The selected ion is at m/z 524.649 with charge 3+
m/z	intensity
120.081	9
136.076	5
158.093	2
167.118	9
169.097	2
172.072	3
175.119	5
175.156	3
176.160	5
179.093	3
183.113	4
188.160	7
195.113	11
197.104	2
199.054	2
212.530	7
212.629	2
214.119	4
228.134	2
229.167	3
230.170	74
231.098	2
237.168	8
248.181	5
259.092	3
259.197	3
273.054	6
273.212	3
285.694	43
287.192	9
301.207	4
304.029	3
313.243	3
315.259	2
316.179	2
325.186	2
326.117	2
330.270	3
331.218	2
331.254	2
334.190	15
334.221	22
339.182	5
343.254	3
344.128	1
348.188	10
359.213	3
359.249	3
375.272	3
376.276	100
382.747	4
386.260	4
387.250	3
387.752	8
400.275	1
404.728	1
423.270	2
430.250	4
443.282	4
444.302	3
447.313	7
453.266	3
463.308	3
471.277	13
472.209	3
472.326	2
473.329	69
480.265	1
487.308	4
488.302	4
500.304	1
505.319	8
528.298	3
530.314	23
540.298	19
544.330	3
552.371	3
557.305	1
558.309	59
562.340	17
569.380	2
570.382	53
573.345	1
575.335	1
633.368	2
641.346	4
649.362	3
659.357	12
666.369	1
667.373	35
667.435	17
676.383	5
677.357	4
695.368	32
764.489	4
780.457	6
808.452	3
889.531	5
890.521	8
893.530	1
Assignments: internal PP-CO at 167.118 | internal PP at 195.113 | tag ion at 230.170 | y2(2+) at 237.168 | a1 at 259.197 | y3(2+) at 285.694 | b1 at 287.192 | y4(2+) at 334.221 | b5-H2O(2+) at 339.182 | b5(2+) at 348.188 | y1-NH3 at 359.249 | y1 at 376.276 | y5(2+) at 382.747 | b6(2+) at 404.728 | a3 at 443.282 | b3-H2O at 453.266 | b3 at 471.277 | y2 at 473.329 | a4 at 530.314 | b4-H2O at 540.298 | y3-H2O at 552.371 | b4 at 558.309 | y3 at 570.382 | a5 at 667.373 | y4 at 667.435 | b5-H2O at 677.357 | b5 at 695.368 | y5 at 764.489 | a6 at 780.457 | b6 at 808.452
Ranked matches:
#1 (tmt)-GPSSHLPPPPK(tmt): 99%
Formula: C67[13C]8H120N16[15N]2O18
Share of listed intensity explained: 71%
Backbone bonds with an ion: 9 of 10
Protein: Protein PRRC2C (Prrc2c, Q3TLH4)
Order not fixed by the main ion series: P2-S3

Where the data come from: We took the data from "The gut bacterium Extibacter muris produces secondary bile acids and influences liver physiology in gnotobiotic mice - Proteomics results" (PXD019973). Species: Mus musculus. Peptides were generated by digestion with trypsin. Instrument of acquisition: Q Exactive HF.